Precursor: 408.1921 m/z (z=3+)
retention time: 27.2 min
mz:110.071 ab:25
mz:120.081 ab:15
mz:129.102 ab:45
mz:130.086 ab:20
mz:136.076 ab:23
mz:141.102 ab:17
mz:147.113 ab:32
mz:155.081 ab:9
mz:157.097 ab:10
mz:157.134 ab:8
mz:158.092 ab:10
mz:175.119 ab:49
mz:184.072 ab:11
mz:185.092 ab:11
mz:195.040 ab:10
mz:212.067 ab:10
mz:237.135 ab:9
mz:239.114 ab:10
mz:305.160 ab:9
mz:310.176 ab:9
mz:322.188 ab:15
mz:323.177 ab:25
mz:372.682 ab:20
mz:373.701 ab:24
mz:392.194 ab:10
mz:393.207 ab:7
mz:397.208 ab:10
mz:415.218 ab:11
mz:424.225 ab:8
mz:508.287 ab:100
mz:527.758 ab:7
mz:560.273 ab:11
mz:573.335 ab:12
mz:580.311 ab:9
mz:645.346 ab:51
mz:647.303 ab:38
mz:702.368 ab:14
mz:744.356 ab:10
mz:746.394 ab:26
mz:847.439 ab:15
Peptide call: NNM(+15.99)TTHVSFR
Match probability: 99%
Modifications: oxidation on M3
Elemental formula: C50H79N17O17S
Intensity explained: 55%
Cleavages seen: 6 of 9
Species: Homo sapiens
Stretches of unproven order: N1-M3, V7-S8
Peak identities:
mz:110.071 ab:25 "immonium H"
mz:120.081 ab:15 "immonium F"
mz:129.102 ab:45 "n/a"
mz:130.086 ab:20 "n/a"
mz:136.076 ab:23 "n/a"
mz:141.102 ab:17 "n/a"
mz:147.113 ab:32 "n/a"
mz:155.081 ab:9 "n/a"
mz:157.097 ab:10 "n/a"
mz:157.134 ab:8 "n/a"
mz:158.092 ab:10 "y1-NH3"
mz:175.119 ab:49 "y1"
mz:184.072 ab:11 "n/a"
mz:185.092 ab:11 "n/a"
mz:195.040 ab:10 "n/a"
mz:212.067 ab:10 "b2-NH3"
mz:237.135 ab:9 "int. HV"
mz:239.114 ab:10 "int. TH"
mz:305.160 ab:9 "y2-NH3"
mz:310.176 ab:9 "n/a"
mz:322.188 ab:15 "y2"
mz:323.177 ab:25 "y5++"
mz:372.682 ab:20 "n/a"
mz:373.701 ab:24 "y6++"
mz:392.194 ab:10 "y3-NH3"
mz:393.207 ab:7 "n/a"
mz:397.208 ab:10 "n/a"
mz:415.218 ab:11 "y7-H2O++"
mz:424.225 ab:8 "y7++"
mz:508.287 ab:100 "y4"
mz:527.758 ab:7 "n/a"
mz:560.273 ab:11 "n/a"
mz:573.335 ab:12 "n/a"
mz:580.311 ab:9 "n/a"
mz:645.346 ab:51 "y5"
mz:647.303 ab:38 "n/a"
mz:702.368 ab:14 "n/a"
mz:744.356 ab:10 "n/a"
mz:746.394 ab:26 "y6"
mz:847.439 ab:15 "y7"

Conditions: Sampled organism(s): Homo sapiens. Conditions of this sample: clinical group: histologically normal; time: adult; material: frontal cortex; extract: SDS-PAGE gel protein fractionation; method: gel fractionation, LTQ Orbitrap Elite; fraction: 06. Proteins were subjected to digestion with trypsin. Fragmentation: HCD.